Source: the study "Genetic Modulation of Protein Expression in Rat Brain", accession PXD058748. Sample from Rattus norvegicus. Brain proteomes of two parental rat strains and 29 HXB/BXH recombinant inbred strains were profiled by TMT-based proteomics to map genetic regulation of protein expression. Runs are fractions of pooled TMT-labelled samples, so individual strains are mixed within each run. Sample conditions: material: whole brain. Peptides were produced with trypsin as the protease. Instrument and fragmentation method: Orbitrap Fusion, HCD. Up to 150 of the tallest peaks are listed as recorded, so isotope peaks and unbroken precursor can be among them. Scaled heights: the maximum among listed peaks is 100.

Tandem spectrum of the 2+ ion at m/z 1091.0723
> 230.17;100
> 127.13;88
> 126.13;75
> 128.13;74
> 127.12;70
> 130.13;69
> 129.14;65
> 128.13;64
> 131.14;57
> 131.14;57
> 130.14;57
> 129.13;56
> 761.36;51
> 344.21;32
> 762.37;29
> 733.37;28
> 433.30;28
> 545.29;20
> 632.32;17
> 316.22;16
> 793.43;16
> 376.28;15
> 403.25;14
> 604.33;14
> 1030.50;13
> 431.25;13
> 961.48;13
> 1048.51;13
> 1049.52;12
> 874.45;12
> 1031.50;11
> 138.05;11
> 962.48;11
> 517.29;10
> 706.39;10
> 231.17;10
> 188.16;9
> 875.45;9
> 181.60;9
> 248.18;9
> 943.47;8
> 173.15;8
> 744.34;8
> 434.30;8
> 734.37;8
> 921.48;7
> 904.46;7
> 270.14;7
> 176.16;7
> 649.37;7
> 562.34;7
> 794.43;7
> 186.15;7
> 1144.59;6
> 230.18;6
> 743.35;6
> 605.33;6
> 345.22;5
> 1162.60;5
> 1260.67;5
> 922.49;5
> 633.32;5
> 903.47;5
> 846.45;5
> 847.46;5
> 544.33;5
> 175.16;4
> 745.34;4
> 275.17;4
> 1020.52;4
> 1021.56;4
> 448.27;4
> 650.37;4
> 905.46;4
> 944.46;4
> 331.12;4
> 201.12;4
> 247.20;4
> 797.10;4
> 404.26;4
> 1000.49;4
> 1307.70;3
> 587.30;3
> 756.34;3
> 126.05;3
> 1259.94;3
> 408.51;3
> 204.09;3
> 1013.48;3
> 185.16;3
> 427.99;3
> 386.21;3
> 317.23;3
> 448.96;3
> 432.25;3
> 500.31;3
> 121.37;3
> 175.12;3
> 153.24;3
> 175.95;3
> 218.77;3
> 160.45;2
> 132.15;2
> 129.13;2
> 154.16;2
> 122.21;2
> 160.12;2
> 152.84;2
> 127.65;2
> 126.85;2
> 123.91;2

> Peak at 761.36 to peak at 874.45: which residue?
The gap is 113.09, which matches leucine or isoleucine (L/I), residue mass 113.08.

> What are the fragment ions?
mz,ion
376.28,y1
433.30,y2
562.34,y3
649.37,y4
706.39,y5
793.43,y6
921.48,y7
1307.70,y11
344.21,b1
431.25,b2
545.29,b3
632.32,b4
761.36,b5
874.45,b6
961.48,b7
1048.51,b8
1260.67,b10
544.33,y3-H2O
903.47,y7-H2O
904.46,y7-NH3
743.35,b5-H2O
744.34,b5-NH3
943.47,b7-H2O
1030.50,b8-H2O
316.22,a1
403.25,a2
517.29,a3
604.33,a4
733.37,a5
846.45,a6
1020.52,a8
201.12,internal IS
331.12,internal NSE
230.17,tag ion
126.13,reporter ion
127.12,reporter ion
127.13,reporter ion
128.13,reporter ion
128.13,reporter ion
129.13,reporter ion
129.13,reporter ion
129.14,reporter ion
130.13,reporter ion
130.14,reporter ion
131.14,reporter ion
131.14,reporter ion
132.15,reporter ion isotope
231.17,tag ion isotope
345.22,b1 isotope
404.26,a2 isotope
432.25,b2 isotope
434.30,y2 isotope
605.33,a4 isotope
633.32,b4 isotope
650.37,y4 isotope
734.37,a5 isotope
745.34,b5-NH3 isotope
762.37,b5 isotope
794.43,y6 isotope
847.46,a6 isotope
875.45,b6 isotope
905.46,y7-NH3 isotope
922.49,y7 isotope
944.46,b7-H2O isotope
962.48,b7 isotope
1031.50,b8-H2O isotope
1049.52,b8 isotope

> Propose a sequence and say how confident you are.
{"[+229.1629]-NSNSEISSIVQSGSEGK[+229.1629]": 0.99}

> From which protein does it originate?
E3 SUMO-protein ligase RanBP2 (Ranbp2, A0A8I5YC36), residues 2431 to 2447.

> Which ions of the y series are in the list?
y1, y2, y3, y4, y5, y6, y7 and y11.

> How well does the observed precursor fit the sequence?
The error is -1.2 ppm, given a calculated m/z of 1091.0736.